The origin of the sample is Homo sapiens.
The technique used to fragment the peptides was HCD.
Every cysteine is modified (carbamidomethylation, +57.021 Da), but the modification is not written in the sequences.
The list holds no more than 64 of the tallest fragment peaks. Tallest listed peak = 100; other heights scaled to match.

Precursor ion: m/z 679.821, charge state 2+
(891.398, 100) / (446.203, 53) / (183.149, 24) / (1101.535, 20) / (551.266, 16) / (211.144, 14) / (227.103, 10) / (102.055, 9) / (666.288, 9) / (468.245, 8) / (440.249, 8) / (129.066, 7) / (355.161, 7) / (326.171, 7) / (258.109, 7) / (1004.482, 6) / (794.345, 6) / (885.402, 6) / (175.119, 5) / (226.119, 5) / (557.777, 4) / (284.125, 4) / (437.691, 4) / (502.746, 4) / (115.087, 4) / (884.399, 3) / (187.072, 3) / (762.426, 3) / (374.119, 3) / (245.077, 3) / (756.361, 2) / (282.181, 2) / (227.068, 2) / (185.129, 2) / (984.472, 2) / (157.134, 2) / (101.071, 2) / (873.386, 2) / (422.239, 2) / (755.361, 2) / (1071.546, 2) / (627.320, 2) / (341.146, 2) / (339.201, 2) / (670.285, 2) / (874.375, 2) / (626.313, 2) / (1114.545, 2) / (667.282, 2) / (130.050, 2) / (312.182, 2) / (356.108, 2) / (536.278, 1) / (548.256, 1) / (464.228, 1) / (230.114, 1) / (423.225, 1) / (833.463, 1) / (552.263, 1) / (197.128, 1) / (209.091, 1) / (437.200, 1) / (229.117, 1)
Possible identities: {"AGEPLPQN(+0.98)SSMAR": "98%"}
Modified residues: deamidation on N8
Elemental formula: C55H91N17O21S
Explained intensity: 82%
Cleavages seen: 9 of 12
From protein: Amine oxidase [copper-containing] 3 (AOC3, Q16853)
Position in protein: 611-623
Assigned peaks: 101.071 a2; 102.055 immonium E; 129.066 b2; 175.119 y1; 183.149 internal PL-CO; 187.072 internal GE; 209.091 internal EP-H2O; 211.144 internal PL; 226.119 internal PQ; 227.103 internal EP; 230.114 a3; 258.109 b3; 284.125 internal GEP; 339.201 internal LPQ; 341.146 internal PQN(+0.98); 355.161 b4; 437.200 y8-H2O++; 437.691 y8-NH3++; 440.249 a5; 446.203 y8++; 464.228 y4; 468.245 b5; 502.746 y9++; 551.266 y5; 666.288 y6; 794.345 y7; 873.386 y8-H2O; 874.375 y8-NH3; 891.398 y8; 1004.482 y9; 1101.535 y10